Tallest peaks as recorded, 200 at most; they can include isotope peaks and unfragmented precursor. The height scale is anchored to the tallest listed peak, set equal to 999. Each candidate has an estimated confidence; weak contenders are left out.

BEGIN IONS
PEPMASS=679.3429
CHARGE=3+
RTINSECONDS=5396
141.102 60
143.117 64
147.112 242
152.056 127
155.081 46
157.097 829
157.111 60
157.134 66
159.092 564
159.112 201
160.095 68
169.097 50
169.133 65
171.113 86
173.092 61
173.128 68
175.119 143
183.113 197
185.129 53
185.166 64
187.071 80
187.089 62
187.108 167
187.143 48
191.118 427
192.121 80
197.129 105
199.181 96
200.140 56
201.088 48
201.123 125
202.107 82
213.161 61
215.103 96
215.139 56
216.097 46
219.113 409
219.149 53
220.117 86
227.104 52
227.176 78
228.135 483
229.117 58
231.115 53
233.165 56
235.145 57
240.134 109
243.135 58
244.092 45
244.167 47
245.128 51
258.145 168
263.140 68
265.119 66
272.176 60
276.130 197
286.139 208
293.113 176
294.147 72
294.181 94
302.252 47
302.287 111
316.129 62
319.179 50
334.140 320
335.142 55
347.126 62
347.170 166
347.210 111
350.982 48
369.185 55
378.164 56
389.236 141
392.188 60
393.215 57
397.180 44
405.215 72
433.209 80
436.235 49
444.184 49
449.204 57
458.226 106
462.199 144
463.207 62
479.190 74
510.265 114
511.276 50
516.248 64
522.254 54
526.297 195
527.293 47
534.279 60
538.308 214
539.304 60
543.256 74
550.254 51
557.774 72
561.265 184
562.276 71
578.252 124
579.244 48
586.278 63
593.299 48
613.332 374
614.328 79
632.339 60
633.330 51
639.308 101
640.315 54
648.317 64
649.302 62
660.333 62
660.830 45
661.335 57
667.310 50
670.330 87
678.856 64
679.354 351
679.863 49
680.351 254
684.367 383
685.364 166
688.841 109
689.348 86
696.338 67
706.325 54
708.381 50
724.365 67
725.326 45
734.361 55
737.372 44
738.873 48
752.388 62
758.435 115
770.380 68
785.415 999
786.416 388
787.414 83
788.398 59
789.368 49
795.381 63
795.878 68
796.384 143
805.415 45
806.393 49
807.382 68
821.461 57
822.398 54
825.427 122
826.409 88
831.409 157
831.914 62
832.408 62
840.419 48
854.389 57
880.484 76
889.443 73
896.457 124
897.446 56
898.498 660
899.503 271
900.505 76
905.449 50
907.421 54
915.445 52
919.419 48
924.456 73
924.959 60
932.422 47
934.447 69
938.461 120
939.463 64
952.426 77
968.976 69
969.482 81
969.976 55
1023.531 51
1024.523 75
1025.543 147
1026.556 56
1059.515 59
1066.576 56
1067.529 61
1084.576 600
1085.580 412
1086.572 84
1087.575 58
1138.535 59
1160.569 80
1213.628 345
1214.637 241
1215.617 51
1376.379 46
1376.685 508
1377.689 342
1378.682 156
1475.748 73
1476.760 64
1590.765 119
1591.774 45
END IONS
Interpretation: VGAFADVYEWLTASHLEK, very strong
Chemical formula: C95H138N22O28
Precursor mass error: +0.9 ppm
Intensity explained: 59%
Cleavages seen: 16 of 17
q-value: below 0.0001
Protein's organism: Ectocarpus siliculosus
Peak labels:
  147.112 y1
  155.081 TA-H2O internal
  157.097 b2
  159.092 immonium W
  160.095 immonium W 13C
  173.092 TA internal
  187.071 AD internal
  187.108 DV-CO internal
  187.143 LT-CO internal
  191.118 AF-CO internal
  192.121 AF-CO internal 13C
  197.129 LT-H2O internal
  200.140 a3
  215.103 DV internal
  215.139 LT internal
  219.113 AF internal
  220.117 AF internal 13C
  228.135 b3
  235.145 VY-CO internal
  243.135 LE internal
  258.145 y2-H2O
  263.140 VY internal
  265.119 YE-CO internal
  286.139 ADV internal
  293.113 YE internal
  316.129 EW internal
  334.140 FAD internal
  335.142 FAD internal 13C
  347.170 GAFA internal
  378.164 DVY internal
  389.236 y3
  393.215 y7^2
  397.180 TASH internal
  433.209 FADV internal
  449.204 ADVY internal
  479.190 YEW internal
  526.297 y4
  534.279 y9-NH3^2
  543.256 b6-H2O
  561.265 b6
  613.332 y5
  632.339 a7
  660.333 b7
  684.367 y6
  685.364 y6 13C
  688.841 y11^2
  689.348 y11^2 13C
  785.415 y7
  786.416 y7 13C
  787.414 y7 13C2
  795.878 y13^2
  822.398 y14-H2O^2
  831.409 y14^2
  831.914 y14^2 13C
  880.484 y8-H2O
  898.498 y8
  899.503 y8 13C
  900.505 y8 13C2
  952.426 b9
  968.976 y17^2
  969.482 y17^2 13C
  969.976 y17^2 13C2
  1066.576 y9-H2O
  1084.576 y9
  1085.580 y9 13C
  1138.535 b10
  1213.628 y10
  1214.637 y10 13C
  1376.685 y11
  1377.689 y11 13C
  1378.682 y11 13C2
  1475.748 y12
  1476.760 y12 13C
  1590.765 y13
  1591.774 y13 13C

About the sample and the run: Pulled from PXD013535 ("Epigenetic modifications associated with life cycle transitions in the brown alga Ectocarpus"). The biological source of the sample is Ectocarpus siliculosus. Conditions of this sample: strain: Ec32; material: histones from isolated nuclei; extract: acid-extracted histones, SDS-PAGE gel band, protease digest. Digestion of the proteins employed trypsin. Note that the data were acquired on Q Exactive HF-X with HCD fragmentation.